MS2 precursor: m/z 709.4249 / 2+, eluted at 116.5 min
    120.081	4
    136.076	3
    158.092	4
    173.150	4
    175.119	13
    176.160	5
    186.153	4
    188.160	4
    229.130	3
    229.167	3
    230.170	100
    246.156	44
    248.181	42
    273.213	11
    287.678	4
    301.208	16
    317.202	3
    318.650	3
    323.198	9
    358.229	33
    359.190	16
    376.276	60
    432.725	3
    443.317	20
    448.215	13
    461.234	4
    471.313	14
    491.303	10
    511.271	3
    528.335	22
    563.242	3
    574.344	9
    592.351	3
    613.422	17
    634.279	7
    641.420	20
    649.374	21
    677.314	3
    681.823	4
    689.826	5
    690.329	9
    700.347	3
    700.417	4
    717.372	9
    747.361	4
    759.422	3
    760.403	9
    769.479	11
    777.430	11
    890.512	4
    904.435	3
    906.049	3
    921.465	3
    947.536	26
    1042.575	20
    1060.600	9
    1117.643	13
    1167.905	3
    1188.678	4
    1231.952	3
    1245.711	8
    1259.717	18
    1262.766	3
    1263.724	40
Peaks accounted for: whole tag (230.170) | y1 (376.276) | b2 (358.229) | y7 (947.536) | b4 (528.335) | y4 (649.374) | b5 (641.420) | b9 (1042.575) | a3 (443.317) | a5 (613.422) | b1 (301.208) | b3 (471.313) | y9 (1117.643) | a1 (273.213) | y5 (777.430) | b6 (769.479) | y2 (491.303) | y5-17 (760.403) | y3-18 (574.344) | y6 (890.512) | precursor-18^2 (700.417) | y3 (592.351) | y5-18 (759.422)
Top hit: (+229.16)-AGIGIQGTDK(+229.16)
Match confidence: 99%
Could also be: none found
Elemental formula: C56[13C]8H110N14[15N]2O19
Calculated monoisotopic mass: 1416.8342 Da
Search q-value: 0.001
From protein: NHL repeat-containing protein 2 (NHLRC2, Q8NBF2)
Residues: 315-324
Protein's organism: Homo sapiens
Cleavage: one end was not made by the enzyme
Residues the ladder does not order: none

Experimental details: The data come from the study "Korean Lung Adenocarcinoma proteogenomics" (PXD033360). Sample source (organism): Homo sapiens. The sample: material: lung tissue; clinical group: never-smoker lung adenocarcinoma without EGFR or ALK alteration; extract: tryptic peptides, high-pH reversed-phase fraction, global proteome; fraction: 24. Protease for the digest: trypsin. Instrument used: Q Exactive. Fragmentation used: HCD.